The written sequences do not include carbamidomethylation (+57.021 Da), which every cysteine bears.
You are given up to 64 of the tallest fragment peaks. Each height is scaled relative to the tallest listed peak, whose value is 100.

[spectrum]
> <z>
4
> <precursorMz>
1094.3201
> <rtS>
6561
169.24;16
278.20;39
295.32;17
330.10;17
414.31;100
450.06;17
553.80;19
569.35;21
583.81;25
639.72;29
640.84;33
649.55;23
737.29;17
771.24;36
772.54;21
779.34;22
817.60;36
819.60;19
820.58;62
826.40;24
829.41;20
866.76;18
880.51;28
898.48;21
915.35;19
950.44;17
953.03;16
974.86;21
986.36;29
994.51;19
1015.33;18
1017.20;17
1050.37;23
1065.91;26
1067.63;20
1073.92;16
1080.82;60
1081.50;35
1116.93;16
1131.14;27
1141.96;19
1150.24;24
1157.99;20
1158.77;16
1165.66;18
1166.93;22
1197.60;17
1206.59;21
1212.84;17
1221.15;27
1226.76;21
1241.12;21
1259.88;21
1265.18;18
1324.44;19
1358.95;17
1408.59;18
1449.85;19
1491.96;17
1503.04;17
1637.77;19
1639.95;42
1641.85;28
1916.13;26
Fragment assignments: y4 (414.31), y6 (640.84), y15 (1639.95), y15 2+ (820.58), y19 2+ (1080.82), b7 (771.24), b11 (1165.66), b11 2+ (583.81), b9-NH3 (950.44), b24-H2O 2+ (1358.95), y17 or y34 2+ (1916.13)
Shortlist:
1. SAIRDNNPVVVLENELMYGVPFEFPPEAQSKDFLIPIGK at M+1, probability 25%
2. SAIRDNN(deam)PVVVLENELMYGVPFEFPPEAQSKDFLIPIGK, probability 25%
3. SAIRDN(deam)NPVVVLENELMYGVPFEFPPEAQSKDFLIPIGK, probability 20%
4. SAIR(cit)DNNPVVVLENELMYGVPFEFPPEAQSKDFLIPIGK, probability 5%
5. another sequence or form, probability 25%
Neutral mass: 4373.251 Da (M+1 peak)

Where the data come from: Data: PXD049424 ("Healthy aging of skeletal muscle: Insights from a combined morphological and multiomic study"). Species: Homo sapiens. Sample conditions: material: skeletal muscle biopsy; clinical group: healthy (no neuromuscular disorder); extract: whole tissue protein lysate, tryptic digest. Proteolysis was carried out with trypsin. Instrument: Orbitrap Fusion Lumos, HCD. MS2 resolution: low (0.5 m/z tolerance).